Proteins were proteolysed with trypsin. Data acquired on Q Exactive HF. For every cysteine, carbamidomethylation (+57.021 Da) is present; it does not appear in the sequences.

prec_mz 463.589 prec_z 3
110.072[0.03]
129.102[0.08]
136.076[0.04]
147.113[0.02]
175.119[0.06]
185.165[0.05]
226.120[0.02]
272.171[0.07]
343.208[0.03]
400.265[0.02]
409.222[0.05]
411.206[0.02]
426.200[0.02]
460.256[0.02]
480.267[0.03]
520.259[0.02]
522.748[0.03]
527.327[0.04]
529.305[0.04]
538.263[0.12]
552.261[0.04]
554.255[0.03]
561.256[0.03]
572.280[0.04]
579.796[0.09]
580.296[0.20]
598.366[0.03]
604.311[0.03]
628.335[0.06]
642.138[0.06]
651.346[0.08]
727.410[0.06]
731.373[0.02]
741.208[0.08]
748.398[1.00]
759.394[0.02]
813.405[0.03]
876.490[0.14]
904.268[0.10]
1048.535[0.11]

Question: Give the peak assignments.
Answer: Imm-Y (136.076) | y(1) (175.119) | a(2) (185.165) | y(3) (409.222) | y(4)-H2O (520.259) | y(4) (538.263) | y(10)-H2O++ (579.796) | y(10)-NH3++ (580.296) | y(5) (651.346) | y(6)-NH3 (731.373) | y(6) (748.398) | y(7) (876.490) | y(9) (1048.535)

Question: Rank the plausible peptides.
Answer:
1) VLQGDKPIEAYR: secure, 99%

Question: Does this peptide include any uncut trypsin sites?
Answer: No.